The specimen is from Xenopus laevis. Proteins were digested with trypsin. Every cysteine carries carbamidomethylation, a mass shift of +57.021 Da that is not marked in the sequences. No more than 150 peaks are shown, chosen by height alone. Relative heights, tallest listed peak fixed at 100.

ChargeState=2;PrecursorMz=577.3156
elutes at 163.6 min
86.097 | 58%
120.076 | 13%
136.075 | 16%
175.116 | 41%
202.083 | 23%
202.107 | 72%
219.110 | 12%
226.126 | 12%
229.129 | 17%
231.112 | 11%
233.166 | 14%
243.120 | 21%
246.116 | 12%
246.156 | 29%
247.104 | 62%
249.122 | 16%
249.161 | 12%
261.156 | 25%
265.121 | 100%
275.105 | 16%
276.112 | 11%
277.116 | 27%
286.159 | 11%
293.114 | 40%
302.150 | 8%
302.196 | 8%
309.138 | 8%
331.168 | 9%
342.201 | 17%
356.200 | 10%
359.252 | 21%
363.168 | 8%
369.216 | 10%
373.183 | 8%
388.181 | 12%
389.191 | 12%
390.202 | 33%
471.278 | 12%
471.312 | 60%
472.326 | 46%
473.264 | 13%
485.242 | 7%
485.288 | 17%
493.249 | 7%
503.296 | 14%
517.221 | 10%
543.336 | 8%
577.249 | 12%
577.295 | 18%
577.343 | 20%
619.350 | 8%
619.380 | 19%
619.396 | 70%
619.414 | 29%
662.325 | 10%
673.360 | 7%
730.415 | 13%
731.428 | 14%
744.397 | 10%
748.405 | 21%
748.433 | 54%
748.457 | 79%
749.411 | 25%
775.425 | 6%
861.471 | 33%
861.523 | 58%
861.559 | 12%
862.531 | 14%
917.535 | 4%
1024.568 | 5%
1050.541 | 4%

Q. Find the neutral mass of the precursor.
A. 1152.617 Da, obtained as 2 × (m/z − 1.00728).

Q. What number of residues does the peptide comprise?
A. Length: 9 residues.

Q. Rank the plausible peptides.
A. {"EYIEFLIAR": "good"}

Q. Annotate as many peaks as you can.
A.
* 175.12 = y1
* 246.16 = y2
* 359.25 = y3
* 472.33 = y4
* 619.40 = y5
* 748.43 = y6
* 861.52 = y7
* 1024.57 = y8
* 293.11 = b2
* 229.13 = y2-NH3
* 730.42 = y6-H2O
* 731.43 = y6-NH3
* 275.11 = b2-H2O
* 388.18 = b3-H2O
* 517.22 = b4-H2O
* 265.12 = a2
* 233.17 = internal FL-CO
* 249.12 = internal EF-CO
* 261.16 = internal FL
* 277.12 = internal EF
* 390.20 = internal IEF
* 503.30 = internal IEFL
* 86.10 = L/I immonium
* 136.08 = Y immonium
* 862.53 = y7 isotope

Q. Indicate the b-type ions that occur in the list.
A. b2.

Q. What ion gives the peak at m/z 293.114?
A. Peak m/z 293.114 -> b2: the first 2 residues (EY), charge 1+.